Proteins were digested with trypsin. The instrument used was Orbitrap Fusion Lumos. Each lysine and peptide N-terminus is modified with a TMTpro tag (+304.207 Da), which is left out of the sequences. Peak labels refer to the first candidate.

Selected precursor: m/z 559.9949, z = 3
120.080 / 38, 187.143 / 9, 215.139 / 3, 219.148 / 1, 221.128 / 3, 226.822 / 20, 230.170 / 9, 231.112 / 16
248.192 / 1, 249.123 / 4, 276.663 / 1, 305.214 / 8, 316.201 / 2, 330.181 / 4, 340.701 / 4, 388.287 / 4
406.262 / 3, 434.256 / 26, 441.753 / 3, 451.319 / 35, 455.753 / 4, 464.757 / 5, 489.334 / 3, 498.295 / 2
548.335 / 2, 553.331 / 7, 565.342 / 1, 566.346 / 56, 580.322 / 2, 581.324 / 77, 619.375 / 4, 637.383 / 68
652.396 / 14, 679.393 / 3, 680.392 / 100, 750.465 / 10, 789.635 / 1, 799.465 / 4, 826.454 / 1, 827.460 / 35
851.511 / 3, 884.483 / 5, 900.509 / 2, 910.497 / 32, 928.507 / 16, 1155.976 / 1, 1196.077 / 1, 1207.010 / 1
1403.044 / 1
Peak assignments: 451.319: y1+ | 566.346: y2+ | 637.383: y3+ | 750.465: y4+ | 851.511: y5+ | 434.256: b1+ | 581.324: b2+ | 680.392: b3+ | 827.460: b4+ | 928.507: b5+ | 548.335: y2-H2O+ | 619.375: y3-H2O+ | 910.497: b5-H2O+ | 406.262: a1+ | 553.331: a2+ | 652.396: a3+ | 799.465: a4+ | 900.509: a5+ | 187.143: TI-CO internal | 215.139: TI internal | 221.128: FT-CO internal | 231.112: FT-H2O internal | 249.123: FT internal | 120.080: imm(F) | 305.214: tag ion
Best hit: EFVFTIADK (confidence 0.99)
PTMs: only the fixed ones
Formula: C67[13C]14H126N12[15N]4O21
Monoisotopic mass: 1676.9635 Da
Error: -0.3 ppm
Bond coverage: 8 of 8
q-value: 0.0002
Observed mass: 1676.963 Da
Order not fixed by the main ion series: none